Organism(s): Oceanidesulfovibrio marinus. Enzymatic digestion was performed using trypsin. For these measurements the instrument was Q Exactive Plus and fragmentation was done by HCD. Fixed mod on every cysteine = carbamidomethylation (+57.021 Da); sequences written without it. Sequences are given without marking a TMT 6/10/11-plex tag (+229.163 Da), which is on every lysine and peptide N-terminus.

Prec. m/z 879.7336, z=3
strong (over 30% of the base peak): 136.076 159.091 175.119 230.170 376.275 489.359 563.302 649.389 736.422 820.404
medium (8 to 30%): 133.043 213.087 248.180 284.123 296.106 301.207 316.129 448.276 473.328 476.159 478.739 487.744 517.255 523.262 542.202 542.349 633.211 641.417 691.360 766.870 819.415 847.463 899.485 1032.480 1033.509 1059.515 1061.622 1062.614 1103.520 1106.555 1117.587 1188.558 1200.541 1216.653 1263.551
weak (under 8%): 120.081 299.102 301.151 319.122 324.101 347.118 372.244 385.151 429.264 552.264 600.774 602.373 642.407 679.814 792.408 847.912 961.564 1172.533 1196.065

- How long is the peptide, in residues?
  Peptide length = 17 residues.

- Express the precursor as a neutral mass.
  Evaluating 3 × (m/z − 1.00728) gives 2636.179 Da.

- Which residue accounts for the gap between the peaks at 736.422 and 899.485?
  gap=163.063; residue=tyrosine (Y); residue mass=163.063

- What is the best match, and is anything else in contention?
  AFN[Deamidated]QEPDACWECYSCIK [firm]

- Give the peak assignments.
  120.08: immonium F
133.04: immonium C(cam)
136.08: immonium Y
159.09: immonium W
213.09: PD internal
230.17: tag ion
284.12: PDA internal
296.11: CY-CO internal
301.21: b1
316.13: WE internal
319.12: CW-CO internal
324.10: CY internal
347.12: CW internal
376.28: y1
448.28: b2
476.16: CWE internal
489.36: y2
563.30: b3
649.39: y3
691.36: b4
736.42: y4
792.41: a5
820.40: b5
899.49: y5
1032.48: b7
1059.52: y6
1103.52: b8
1188.56: y7
1263.55: b9

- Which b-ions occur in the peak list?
  b1, b2, b3, b4, b5, b7, b8 and b9.

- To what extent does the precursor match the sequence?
  Against the calculated m/z of 879.7323, the error is +1.5 ppm.